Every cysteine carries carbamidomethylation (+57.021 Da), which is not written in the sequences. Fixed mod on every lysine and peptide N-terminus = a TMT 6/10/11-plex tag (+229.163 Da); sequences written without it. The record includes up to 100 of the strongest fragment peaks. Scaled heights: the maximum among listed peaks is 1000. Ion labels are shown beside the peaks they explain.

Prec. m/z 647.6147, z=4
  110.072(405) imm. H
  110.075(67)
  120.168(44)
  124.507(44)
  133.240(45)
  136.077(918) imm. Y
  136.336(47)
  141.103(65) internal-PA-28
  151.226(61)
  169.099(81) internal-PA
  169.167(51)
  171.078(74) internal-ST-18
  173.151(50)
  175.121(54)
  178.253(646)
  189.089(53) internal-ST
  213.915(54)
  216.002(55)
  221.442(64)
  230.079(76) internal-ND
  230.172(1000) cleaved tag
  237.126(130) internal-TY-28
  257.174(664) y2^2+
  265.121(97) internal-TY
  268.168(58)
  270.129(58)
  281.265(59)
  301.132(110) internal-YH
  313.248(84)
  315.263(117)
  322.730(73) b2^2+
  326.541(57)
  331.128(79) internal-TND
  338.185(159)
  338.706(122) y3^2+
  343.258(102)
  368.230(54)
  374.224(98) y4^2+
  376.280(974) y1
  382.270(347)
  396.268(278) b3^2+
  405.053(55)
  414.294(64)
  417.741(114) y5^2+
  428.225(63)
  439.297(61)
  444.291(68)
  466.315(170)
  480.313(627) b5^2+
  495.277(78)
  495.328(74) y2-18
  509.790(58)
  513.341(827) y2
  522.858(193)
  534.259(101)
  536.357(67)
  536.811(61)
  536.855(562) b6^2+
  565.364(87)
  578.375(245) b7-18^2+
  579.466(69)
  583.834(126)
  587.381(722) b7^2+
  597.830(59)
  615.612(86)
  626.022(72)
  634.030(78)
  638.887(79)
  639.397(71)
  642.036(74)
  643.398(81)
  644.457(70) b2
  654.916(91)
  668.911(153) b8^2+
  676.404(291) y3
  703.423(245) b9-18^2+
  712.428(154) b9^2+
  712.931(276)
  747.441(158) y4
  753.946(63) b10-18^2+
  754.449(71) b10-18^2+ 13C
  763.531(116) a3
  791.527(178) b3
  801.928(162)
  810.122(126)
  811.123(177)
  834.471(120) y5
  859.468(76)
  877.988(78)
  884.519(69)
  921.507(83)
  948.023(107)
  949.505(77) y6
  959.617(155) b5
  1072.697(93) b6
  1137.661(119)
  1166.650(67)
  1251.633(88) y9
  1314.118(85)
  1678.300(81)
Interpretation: KGFPAITYSTNDSAYHK
Confidence in the match: 99%
Modifications: only the fixed ones; Elemental formula: C110[13C]12H186N25[15N]3O33; Precursor mass error: +9.5 ppm; Bonds covered: 13 of 16; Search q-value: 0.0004; Source protein: Extracellular solute-binding protein family 5 (Dhaf_3016, B8FZX8); Precursor neutral mass: 2586.430 Da; Specificity: one end was not made by the enzyme; Order not fixed by the main ion series: K1-G2, P4-A5, T10-N11

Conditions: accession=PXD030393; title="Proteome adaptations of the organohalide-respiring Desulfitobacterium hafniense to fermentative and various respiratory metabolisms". Sample: Desulfitobacterium hafniense DCB-2. Sample conditions: strain: DCB-2; material: cells; extract: OFF-Gel peptide fraction; fraction: 11. Proteins were cut into peptides with trypsin. Data were collected with HCD fragmentation on Orbitrap Fusion Lumos.